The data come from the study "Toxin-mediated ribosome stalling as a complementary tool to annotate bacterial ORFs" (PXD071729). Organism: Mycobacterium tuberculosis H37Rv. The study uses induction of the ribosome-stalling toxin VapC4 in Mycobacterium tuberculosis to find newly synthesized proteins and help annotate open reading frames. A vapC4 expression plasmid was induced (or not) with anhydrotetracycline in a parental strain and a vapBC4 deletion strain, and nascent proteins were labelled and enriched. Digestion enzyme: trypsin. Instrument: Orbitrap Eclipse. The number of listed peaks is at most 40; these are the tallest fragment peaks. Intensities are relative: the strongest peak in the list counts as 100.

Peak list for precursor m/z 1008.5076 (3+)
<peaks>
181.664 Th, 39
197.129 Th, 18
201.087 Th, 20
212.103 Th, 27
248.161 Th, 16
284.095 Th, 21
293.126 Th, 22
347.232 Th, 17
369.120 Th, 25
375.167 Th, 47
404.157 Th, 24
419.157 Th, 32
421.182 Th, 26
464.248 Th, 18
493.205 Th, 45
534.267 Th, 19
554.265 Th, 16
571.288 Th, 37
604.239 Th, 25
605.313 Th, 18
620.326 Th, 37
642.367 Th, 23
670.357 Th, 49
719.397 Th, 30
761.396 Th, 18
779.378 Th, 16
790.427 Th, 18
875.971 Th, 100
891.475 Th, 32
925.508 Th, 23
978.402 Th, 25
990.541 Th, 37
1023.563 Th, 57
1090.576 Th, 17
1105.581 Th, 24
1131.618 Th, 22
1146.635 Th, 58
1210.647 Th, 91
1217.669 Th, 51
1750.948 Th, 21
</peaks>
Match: AEW[Dioxidation]GQPNYPVVPGHEIAGVVTAVGSEVTK - fairly high, 90%
Modifications: dioxidation on W3 | Molecular formula: C135H207N35O44 | Calculated mass: 3022.5036 Da | Backbone bonds with an ion: 15 of 28 | Neutral mass: 3022.501 Da | Residues whose order the peaks leave open: A1-E2, G4-Q5, P6-Y8, P9-V10, P12-I16, G18-V19, G24-E26, T28-K29
Peaks accounted for: {"197.129": "internal-PV", "201.087": "b2", "212.103": "internal-PN", "248.161": "y2", "347.232": "y3", "375.167": "internal-PNY", "404.157": "internal-W[Dioxidation]GQ", "419.157": "b3", "421.182": "internal-PGHE", "534.267": "internal-PGHEI", "571.288": "internal-PNYPV", "604.239": "b5", "620.326": "y6", "670.357": "internal-PNYPVV", "719.397": "y7", "790.427": "y8", "875.971": "y18++", "891.475": "y9", "925.508": "y19++", "978.402": "b8", "990.541": "y10", "1023.563": "y21++", "1146.635": "y12", "1210.647": "y24++", "1217.669": "y13", "1750.948": "y18"}